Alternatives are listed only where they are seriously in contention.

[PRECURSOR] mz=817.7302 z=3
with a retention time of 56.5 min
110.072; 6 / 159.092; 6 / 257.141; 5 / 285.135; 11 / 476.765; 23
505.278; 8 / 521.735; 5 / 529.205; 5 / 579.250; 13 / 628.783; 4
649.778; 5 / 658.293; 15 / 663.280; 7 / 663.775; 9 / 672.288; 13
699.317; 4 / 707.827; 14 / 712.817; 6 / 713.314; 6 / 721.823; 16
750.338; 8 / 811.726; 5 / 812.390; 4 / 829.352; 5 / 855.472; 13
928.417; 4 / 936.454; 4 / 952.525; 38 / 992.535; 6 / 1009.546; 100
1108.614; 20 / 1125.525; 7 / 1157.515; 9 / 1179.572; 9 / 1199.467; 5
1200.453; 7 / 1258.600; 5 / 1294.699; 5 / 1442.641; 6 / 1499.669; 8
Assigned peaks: 110.072 -> H immonium, 159.092 -> W immonium, 257.141 -> a2+, 285.135 -> b2+, 476.765 -> y9++, 505.278 -> y10++, 521.735 -> b9++, 529.205 -> b4+, 579.250 -> b10++, 663.280 -> b11-H2O++, 663.775 -> b11-NH3++, 672.288 -> b11++, 712.817 -> b12-H2O++, 713.314 -> b12-NH3++, 721.823 -> b12++, 750.338 -> b13++, 811.726 -> precursor-H2O+++, 829.352 -> b7+, 855.472 -> y8+, 928.417 -> b8+, 952.525 -> y9+, 1009.546 -> y10+, 1108.614 -> y11+, 1294.699 -> y12+, 1442.641 -> b12+, 1499.669 -> b13+
Call: HFEDGKDVNDWVGPPNNNGVIK [90%]
Formula: C108H159N31O35
Calculated monoisotopic mass: 2450.1615 Da
Explained intensity: 78%
Bonds covered: 10 of 21
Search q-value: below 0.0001

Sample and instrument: Protease for the digest: trypsin. The measurements used Orbitrap Fusion Lumos as the mass spectrometer and HCD for fragmentation.